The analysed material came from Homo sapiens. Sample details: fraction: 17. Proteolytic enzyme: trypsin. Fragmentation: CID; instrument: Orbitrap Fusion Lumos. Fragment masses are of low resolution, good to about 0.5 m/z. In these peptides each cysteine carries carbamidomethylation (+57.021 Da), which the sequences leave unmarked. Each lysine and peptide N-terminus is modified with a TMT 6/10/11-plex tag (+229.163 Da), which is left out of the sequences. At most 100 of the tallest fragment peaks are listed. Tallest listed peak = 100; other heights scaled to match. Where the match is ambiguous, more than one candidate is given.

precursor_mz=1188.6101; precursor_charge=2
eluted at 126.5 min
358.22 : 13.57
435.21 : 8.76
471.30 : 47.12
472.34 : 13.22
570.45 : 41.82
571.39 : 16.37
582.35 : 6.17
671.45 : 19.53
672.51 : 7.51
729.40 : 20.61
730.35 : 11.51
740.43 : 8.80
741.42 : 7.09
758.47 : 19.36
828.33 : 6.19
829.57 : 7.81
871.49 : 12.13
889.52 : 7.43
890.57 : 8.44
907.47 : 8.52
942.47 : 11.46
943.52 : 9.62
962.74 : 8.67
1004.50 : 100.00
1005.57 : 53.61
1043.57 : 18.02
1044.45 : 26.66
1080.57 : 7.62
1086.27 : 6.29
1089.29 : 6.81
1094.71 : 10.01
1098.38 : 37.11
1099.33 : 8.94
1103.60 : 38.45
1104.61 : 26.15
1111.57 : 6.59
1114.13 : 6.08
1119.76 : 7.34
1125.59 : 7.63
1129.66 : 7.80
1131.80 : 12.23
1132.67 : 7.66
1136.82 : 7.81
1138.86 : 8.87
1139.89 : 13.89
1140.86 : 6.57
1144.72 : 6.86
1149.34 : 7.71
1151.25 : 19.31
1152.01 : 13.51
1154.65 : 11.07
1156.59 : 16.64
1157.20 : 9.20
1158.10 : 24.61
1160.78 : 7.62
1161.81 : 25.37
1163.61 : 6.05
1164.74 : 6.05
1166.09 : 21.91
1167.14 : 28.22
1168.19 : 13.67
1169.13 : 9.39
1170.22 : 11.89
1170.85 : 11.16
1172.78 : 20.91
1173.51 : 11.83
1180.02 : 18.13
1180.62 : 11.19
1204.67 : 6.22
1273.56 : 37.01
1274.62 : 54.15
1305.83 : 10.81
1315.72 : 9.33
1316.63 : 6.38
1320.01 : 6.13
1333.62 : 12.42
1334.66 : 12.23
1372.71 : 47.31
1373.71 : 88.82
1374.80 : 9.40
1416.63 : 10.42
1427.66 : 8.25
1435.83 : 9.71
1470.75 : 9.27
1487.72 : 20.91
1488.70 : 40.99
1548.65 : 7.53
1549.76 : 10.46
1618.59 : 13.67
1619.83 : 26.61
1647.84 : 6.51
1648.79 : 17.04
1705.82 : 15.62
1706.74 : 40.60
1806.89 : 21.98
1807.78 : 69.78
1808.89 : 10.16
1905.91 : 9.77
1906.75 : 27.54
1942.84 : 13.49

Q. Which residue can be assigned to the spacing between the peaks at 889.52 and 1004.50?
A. gap=114.98; residue=aspartate (D); residue mass=115.03

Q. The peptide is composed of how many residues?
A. The peptide has 18 residues.

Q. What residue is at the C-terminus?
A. R (arginine).

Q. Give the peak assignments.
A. 358.22 -> b1, 435.21 -> y3, 471.30 -> b2, 472.34 -> b2 iso1, 570.45 -> b3, 571.39 -> b3 iso1, 582.35 -> y4, 671.45 -> b4, 672.51 -> b4 iso1, 729.40 -> y5, 730.35 -> y5 iso1, 740.43 -> b5-H2O, 758.47 -> b5, 828.33 -> y6, 871.49 -> b6-H2O, 889.52 -> b6, 942.47 -> y7, 1004.50 -> b7, 1005.57 -> b7 iso1, 1043.57 -> y8, 1103.60 -> b8, 1104.61 -> b8 iso1, 1204.67 -> b9, 1273.56 -> y10, 1315.72 -> b10-H2O, 1333.62 -> b10, 1334.66 -> b10 iso1, 1372.71 -> y11, 1470.75 -> y12-NH3, 1487.72 -> y12, 1548.65 -> b12, 1619.83 -> a13, 1647.84 -> b13, 1705.82 -> y14, 1806.89 -> y15, 1905.91 -> y16

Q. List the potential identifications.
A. QLVTSMDVTETNVFFYPR [0.99]

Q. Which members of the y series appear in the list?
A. y3, y4, y5, y6, y7, y8, y10, y11, y12, y14, y15 and y16.